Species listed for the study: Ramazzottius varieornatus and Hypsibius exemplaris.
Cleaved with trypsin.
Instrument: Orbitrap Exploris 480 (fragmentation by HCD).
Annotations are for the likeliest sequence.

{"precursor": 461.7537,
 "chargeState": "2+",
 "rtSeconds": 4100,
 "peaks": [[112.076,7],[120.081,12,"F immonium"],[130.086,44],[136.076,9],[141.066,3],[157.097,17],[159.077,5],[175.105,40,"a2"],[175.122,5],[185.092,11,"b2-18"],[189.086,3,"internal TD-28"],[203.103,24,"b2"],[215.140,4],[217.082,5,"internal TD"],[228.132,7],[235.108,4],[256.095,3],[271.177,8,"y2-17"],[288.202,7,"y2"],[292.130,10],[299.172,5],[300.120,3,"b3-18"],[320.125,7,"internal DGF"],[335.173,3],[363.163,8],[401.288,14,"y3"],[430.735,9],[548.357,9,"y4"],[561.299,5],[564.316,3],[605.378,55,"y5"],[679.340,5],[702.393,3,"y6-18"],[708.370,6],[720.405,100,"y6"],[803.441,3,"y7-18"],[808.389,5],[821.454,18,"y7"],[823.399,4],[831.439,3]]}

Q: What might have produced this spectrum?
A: TTDGFLLR
ID confidence: near certain, 99%

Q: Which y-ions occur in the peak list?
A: y2, y3, y4, y5, y6 and y7.

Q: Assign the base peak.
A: The ion at m/z 720.405 is y6, corresponding to the last 6 residues (DGFLLR), charge 1+.